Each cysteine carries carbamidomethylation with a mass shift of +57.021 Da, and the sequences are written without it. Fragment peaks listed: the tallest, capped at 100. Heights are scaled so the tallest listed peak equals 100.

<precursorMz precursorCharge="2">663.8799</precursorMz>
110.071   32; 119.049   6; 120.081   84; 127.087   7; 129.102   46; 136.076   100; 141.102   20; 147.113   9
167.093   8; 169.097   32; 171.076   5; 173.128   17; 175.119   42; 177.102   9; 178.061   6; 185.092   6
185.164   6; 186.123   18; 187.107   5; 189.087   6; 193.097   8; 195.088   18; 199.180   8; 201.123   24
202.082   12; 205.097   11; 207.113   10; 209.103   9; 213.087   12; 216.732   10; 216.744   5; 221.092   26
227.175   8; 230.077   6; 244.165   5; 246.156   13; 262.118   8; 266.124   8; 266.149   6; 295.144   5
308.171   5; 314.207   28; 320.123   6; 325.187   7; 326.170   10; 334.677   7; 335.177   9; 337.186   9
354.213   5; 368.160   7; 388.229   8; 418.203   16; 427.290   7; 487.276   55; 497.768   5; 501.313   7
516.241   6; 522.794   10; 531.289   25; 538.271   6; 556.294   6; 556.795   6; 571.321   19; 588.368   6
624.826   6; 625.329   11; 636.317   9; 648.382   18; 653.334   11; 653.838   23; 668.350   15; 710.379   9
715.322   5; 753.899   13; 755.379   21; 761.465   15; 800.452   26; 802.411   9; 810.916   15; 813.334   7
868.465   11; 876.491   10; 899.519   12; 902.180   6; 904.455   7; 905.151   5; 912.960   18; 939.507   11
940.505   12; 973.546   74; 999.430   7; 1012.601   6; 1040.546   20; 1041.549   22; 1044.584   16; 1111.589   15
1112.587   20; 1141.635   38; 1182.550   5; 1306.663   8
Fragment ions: immonium F 120.081 | b2-NH3+ 169.097 | y1+ 175.119 | b2+ 186.123 | y2+ 246.156 | b3-NH3+ 266.149 | int(PDI) 326.170 | b4-NH3+ 337.186 | b4+ 354.213 | y4+ 388.229 | y9++ 487.276 | y5+ 501.313 | y10++ 522.794 | y11++ 571.321 | y6+ 648.382 | y7+ 761.465 | y8+ 876.491 | y9+ 973.546 | y10+ 1044.584 | y11+ 1141.635
Potential peptides:
- GKPAPDIFLAAAR [99%]
Modifications: none
Chemical formula: C61H99N17O16
Theoretical neutral mass: 1325.7456 Da
Mass error: -0.2 ppm
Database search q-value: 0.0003
From protein: Predicted haloacid-halidohydrolase and related hydrolases (A0A0F7SLB3)
Observed mass: 1325.745 Da
Probably mixed in: YGFNSLGHATALSHIQDR, charge 3, m/z 663.00; its peaks: b2+ 221.092 | b3+ 368.160 | y3+ 418.203 | y4+ 531.289 | y5+ 668.350 | y6+ 755.379 | y7+ 868.465 | y9+ 1040.546 | y10+ 1111.589

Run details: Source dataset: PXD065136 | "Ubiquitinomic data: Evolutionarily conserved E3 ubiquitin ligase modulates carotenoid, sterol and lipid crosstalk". The sample was obtained from Phaffia rhodozyma. The sample: strain: CBS 6938; genotype: wild type; material: cells; time: 12 h culture; extract: K-ε-GG ubiquitin remnant peptide enrichment. Cleavage enzyme: trypsin. Spectra were acquired by HCD fragmentation; the instrument was Q Exactive HF-X.